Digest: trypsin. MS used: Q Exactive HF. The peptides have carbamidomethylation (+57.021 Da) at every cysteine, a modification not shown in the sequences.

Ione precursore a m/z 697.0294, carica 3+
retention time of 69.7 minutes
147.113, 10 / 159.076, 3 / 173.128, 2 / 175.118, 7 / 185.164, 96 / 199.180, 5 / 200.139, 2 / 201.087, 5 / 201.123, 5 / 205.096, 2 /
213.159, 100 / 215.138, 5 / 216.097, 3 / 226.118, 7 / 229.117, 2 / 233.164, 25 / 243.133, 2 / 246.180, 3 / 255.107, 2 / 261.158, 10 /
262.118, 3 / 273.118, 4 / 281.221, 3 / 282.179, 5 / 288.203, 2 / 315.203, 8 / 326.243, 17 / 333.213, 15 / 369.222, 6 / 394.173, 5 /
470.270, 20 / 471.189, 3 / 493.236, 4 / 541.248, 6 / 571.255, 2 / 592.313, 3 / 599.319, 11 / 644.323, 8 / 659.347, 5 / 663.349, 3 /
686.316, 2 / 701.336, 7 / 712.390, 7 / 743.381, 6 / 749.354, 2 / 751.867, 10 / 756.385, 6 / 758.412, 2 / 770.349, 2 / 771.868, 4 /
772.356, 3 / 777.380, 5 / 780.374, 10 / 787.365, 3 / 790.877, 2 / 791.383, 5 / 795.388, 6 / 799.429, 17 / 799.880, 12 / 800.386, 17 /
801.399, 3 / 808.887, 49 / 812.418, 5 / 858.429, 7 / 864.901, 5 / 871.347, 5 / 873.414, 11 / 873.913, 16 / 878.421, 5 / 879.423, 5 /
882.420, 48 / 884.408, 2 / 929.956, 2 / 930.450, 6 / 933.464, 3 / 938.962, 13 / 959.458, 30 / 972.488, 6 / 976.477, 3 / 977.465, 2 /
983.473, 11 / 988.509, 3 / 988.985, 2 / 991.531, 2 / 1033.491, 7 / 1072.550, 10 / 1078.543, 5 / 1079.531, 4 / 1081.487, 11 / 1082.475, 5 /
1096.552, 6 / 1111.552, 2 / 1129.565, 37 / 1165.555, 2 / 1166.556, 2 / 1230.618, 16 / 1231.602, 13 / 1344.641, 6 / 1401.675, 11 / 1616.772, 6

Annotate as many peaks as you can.
147.113  y1
159.076  internal-GT
173.128  internal-SL-CO
185.164  a2
201.123  internal-SL
205.096  internal-FG
213.159  b2
215.138  internal-LE-CO
216.097  internal-NT
233.164  internal-IF-CO
243.133  internal-LE
246.180  y2
255.107  internal-TGN-H2O
261.158  internal-IF
262.118  internal-FGG
273.118  internal-TGN
315.203  y3-H2O
326.243  b3
333.213  y3
470.270  y4
599.319  y5
701.336  y13 2+
751.867  y14 2+
771.868  y15-NH3 2+
780.374  y15 2+
799.429  y7
799.880  y16-H2O 2+
800.386  y16-H2O 2+ 13C
808.887  y16 2+
873.414  y17-H2O 2+
873.913  y17-NH3 2+
882.420  y17 2+
929.956  y18-H2O 2+
930.450  y18-NH3 2+
938.962  y18 2+
959.458  y8
1072.550  y9
1111.552  y10-H2O
1129.565  y10
1230.618  y11
1401.675  y13
1616.772  y16

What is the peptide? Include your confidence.
IVIFGGTGNTGLCSLEHSVK
Estimated confidence: firm

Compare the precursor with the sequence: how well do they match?
The computed m/z is 697.0297; the error is therefore -0.5 ppm.

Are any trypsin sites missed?
There are none.

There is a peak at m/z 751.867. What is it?
The signal at m/z 751.867 corresponds to y14 2+, namely the last 14 residues (TGNTGLCSLEHSVK), charge 2+.